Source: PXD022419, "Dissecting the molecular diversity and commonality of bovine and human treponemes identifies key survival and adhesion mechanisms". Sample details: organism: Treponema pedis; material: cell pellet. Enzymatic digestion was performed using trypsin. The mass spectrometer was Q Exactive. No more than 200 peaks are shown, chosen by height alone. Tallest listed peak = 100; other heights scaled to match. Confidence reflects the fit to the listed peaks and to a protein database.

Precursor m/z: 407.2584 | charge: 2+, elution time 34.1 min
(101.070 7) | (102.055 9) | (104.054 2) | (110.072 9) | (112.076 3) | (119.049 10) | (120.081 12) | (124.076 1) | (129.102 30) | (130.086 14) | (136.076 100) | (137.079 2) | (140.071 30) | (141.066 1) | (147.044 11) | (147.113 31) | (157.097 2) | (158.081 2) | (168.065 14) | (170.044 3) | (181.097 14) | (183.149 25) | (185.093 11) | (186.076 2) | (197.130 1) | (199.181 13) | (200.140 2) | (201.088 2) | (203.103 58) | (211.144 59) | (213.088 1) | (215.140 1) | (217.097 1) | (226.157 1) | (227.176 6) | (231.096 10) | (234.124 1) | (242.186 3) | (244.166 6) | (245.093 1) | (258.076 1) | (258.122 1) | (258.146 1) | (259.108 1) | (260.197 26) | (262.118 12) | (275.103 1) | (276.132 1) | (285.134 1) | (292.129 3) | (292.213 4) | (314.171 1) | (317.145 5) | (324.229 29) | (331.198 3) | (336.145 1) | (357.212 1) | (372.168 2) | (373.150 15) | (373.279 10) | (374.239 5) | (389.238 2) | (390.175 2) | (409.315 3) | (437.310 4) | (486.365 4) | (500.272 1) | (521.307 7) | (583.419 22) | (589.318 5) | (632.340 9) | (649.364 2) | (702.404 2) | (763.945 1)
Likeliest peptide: TEPLILK [0.99]
Modified residues: none; Formula: C38H68N8O11; Matched intensity: 37%; Bond coverage: 5 of 6; Measured neutral mass: 812.502 Da; Order taken from the database: T1-E2
Peak identities:
- a2, 203.103
- y1, 147.113
- y1-H2O, 129.102
- int(PLI), 324.229
- y2, 260.197
- y5, 583.419
- y1-NH3, 130.086
- b2, 231.096
- y3, 373.279
- E immonium, 102.055
- y5(2+), 292.213
- int(PLIL), 437.310
- y4, 486.365
- y2-H2O, 242.186
- b2-H2O, 213.088